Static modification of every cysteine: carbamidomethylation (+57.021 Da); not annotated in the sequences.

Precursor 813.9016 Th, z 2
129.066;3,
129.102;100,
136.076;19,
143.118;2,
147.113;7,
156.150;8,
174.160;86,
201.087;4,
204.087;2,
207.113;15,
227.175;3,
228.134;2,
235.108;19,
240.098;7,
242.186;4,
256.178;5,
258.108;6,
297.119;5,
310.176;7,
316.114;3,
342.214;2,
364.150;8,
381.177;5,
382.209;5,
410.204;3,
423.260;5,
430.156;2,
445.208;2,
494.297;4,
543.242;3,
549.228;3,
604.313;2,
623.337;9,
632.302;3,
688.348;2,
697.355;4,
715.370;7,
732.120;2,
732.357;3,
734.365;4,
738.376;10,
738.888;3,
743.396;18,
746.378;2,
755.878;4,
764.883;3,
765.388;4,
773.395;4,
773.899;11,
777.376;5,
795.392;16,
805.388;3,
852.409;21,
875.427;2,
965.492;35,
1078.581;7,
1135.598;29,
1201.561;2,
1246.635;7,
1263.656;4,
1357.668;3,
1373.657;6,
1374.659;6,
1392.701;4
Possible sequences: {"YAEQGIINDEALYK": "99%"}
Mods: none
Molecular formula: C73H111N17O25
Theoretical neutral mass: 1625.7937 Da
Mass error: -3.1 ppm
Backbone bonds with an ion: 11 of 13
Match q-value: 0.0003
Neutral mass: 1625.789 Da
Order taken from the database: Y1-A2, N8-D9
What each peak is: 129.10 is y1-H2O, 136.08 is Y immonium, 147.11 is y1, 207.11 is a2, 235.11 is b2, 310.18 is y2, 316.11 is internal-DEA, 364.15 is b3, 423.26 is y3, 430.16 is internal-NDEA, 494.30 is y4, 549.23 is b5, 623.34 is y5, 805.39 is precursor-NH3++, 852.41 is y7, 965.49 is y8, 1078.58 is y9, 1135.60 is y10, 1246.64 is y11-NH3, 1263.66 is y11, 1392.70 is y12

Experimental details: Digestion was done with trypsin. The spectra were recorded on Q Exactive HF.